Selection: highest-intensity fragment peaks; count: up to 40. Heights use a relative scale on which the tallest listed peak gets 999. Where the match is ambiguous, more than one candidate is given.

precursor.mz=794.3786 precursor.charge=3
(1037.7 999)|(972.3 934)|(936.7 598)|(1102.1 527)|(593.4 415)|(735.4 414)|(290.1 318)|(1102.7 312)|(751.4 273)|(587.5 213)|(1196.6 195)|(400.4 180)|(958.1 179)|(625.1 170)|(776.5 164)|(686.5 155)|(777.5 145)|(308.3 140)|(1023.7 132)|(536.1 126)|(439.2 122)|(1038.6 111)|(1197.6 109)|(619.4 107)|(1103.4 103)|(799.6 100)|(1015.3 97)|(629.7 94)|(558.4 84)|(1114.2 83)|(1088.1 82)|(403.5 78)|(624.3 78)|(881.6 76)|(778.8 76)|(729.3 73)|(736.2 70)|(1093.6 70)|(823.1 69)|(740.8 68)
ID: (+229.16)-K(+229.16)PDRDDWESGLNAMEC(+57.02)
Estimated confidence: 99%
Molecular formula: C94[13C]8H159N25[15N]2O34S2 | Monoisotopic mass: 2380.1193 Da | Error: -2.2 ppm | Explained intensity: 71% | Bonds covered: 11 of 15 | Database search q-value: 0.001 | Termini: one end was not made by the enzyme | Order not shown by the fragments: P2-D3, R4-D5, W7-E8, S9-G10
Annotated peaks: 1037.7 -> b14^2+ | 972.3 -> b13^2+ | 936.7 -> b12^2+ | 1102.1 -> b15^2+ | 593.4 -> b6^2+ | 735.4 -> b15^3+ | 290.1 -> y2-18 | 587.5 -> b1 | 1196.6 -> y10 | 400.4 -> b3^2+ | 625.1 -> b12^3+ | 776.5 -> y7-18 | 308.3 -> y2 | 536.1 -> b5^2+ | 439.2 -> y3 | 1197.6 -> y10 13C | 799.6 -> b3 | 624.3 -> y5 | 881.6 -> y8 | 823.1 -> b10^2+

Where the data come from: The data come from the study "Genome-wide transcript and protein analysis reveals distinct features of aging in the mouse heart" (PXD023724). Source organism: Mus musculus. Proteolysis was carried out with trypsin. The measurements used Orbitrap Fusion as the mass spectrometer and CID for fragmentation. Fragment masses are of low resolution, good to about 0.5 m/z.